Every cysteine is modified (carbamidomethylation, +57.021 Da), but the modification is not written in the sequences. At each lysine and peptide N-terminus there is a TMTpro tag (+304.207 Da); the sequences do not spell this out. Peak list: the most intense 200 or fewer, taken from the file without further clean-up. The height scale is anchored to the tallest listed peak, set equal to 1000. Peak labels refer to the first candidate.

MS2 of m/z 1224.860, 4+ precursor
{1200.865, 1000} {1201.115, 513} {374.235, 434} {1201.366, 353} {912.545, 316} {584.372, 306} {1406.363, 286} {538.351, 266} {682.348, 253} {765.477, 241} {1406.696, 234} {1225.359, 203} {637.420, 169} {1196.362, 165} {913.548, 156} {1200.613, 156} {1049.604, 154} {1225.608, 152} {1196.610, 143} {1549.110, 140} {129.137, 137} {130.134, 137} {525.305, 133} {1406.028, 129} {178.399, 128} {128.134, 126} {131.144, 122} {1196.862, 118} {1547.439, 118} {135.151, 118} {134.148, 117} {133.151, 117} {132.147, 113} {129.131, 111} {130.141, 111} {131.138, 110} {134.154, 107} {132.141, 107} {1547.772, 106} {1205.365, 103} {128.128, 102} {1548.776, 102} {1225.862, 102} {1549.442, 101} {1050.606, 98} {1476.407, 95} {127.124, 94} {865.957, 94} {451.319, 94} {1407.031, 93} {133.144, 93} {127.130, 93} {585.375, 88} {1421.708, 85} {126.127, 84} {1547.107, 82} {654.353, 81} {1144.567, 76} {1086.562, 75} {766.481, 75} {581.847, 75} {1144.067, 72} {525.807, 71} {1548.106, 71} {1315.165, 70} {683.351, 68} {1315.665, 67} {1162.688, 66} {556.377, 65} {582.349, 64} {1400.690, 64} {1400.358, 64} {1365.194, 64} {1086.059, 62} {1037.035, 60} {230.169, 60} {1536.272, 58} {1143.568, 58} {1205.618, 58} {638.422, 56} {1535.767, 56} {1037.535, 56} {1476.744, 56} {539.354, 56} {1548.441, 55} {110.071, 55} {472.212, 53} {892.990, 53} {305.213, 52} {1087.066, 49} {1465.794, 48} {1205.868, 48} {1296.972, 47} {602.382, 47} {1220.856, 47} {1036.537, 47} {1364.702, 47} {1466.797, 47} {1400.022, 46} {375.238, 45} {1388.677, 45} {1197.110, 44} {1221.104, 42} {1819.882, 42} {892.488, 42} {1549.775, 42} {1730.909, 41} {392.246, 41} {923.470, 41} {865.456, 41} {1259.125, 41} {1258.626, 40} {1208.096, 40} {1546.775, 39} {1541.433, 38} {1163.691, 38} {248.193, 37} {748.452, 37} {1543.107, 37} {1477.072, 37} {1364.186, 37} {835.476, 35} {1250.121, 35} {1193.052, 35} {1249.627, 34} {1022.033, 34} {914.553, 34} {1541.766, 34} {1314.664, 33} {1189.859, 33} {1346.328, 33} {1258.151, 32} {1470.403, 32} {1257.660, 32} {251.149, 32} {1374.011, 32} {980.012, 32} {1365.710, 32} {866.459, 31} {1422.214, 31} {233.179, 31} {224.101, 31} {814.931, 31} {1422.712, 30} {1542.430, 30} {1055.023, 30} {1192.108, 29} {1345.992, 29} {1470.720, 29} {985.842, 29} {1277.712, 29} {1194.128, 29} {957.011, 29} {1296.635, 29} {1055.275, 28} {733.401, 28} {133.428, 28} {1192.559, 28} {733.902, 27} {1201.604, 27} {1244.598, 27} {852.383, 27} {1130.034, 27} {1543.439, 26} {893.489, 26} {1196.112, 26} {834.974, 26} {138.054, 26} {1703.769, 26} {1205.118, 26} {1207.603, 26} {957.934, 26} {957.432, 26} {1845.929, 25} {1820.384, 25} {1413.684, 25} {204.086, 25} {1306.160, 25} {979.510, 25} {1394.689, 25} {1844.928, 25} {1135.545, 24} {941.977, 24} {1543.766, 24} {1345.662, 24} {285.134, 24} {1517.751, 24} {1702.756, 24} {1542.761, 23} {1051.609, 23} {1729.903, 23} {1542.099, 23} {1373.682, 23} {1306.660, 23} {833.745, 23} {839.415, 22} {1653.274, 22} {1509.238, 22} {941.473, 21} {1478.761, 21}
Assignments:
451.319 y1
538.351 y2
637.420 y3
765.477 y4
912.545 y5
1049.604 y6
525.305 y6++
1162.688 y7
581.847 y7++
1277.712 y8
1465.794 y10
733.401 y10++
814.931 y11++
1729.903 y12
865.456 y12++
1844.928 y13
979.510 y14++
1036.537 y15++
1086.059 y16++
1314.664 y20++
472.212 b1
682.348 b3
941.473 b11++
1192.559 b15++
748.452 y4-NH3
374.235 y4-H2O++
1306.160 y20-NH3++
584.372 b3-H3PO4
834.974 b10-H3PO4++
892.488 b11-H3PO4++
957.011 b12-H3PO4++
1143.568 b15-H3PO4++
1207.603 b16-H3PO4++
1364.186 b19-H3PO4++
1517.751 b21-H2O++
654.353 a3
251.149 internal LH
285.134 internal HF
110.071 imm. H
305.213 tag ion
126.127 reporter ion
127.124 reporter ion
127.130 reporter ion
128.128 reporter ion
128.134 reporter ion
129.131 reporter ion
129.137 reporter ion
130.134 reporter ion
130.141 reporter ion
131.138 reporter ion
131.144 reporter ion
132.141 reporter ion
132.147 reporter ion
133.144 reporter ion
133.151 reporter ion
134.148 reporter ion
134.154 reporter ion
135.151 reporter ion
525.807 y6++ isotope
539.354 y2 isotope
582.349 y7++ isotope
585.375 b3-H3PO4 isotope
638.422 y3 isotope
683.351 b3 isotope
733.902 y10++ isotope
766.481 y4 isotope
835.476 b10-H3PO4++ isotope
892.990 b11-H3PO4++ isotope
893.489 b11-H3PO4++ 2nd isotope
913.548 y5 isotope
914.553 y5 2nd isotope
941.977 b11++ isotope
980.012 y14++ isotope
1037.035 y15++ isotope
1037.535 y15++ 2nd isotope
1050.606 y6 isotope
1051.609 y6 2nd isotope
1086.562 y16++ isotope
1087.066 y16++ 2nd isotope
1144.067 b15-H3PO4++ isotope
1144.567 b15-H3PO4++ 2nd isotope
1163.691 y7 isotope
1193.052 b15++ isotope
1208.096 b16-H3PO4++ isotope
1306.660 y20-NH3++ isotope
1315.165 y20++ isotope
1315.665 y20++ 2nd isotope
1466.797 y10 isotope
1730.909 y12 isotope
1845.929 y13 isotope
Possible sequences:
#1 S(+79.97)PLPPEEEAKDEEEDQTLVNLDTYTSDLHFQVSK - 99%
Mods: phosphorylation on S1 | Molecular formula: C193[13C]21H335N44[15N]6O77P | Monoisotopic mass: 4895.4099 Da | Intensity explained: 48% | Bond coverage: 20 of 33 | Protein match: Heterogeneous nuclear ribonucleoprotein U-like protein 2 (HNRNPUL2, Q1KMD3) | Organism: Homo sapiens | Precursor neutral mass: 4895.411 Da | Residues the ladder does not order: P2-L3, P4-D11, Q16-L18, T25-S26

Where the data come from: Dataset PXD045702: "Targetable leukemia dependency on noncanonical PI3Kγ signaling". The biological source of the sample is Homo sapiens. The protein sample was treated with trypsin for digestion. Acquired on Orbitrap Fusion Lumos with HCD.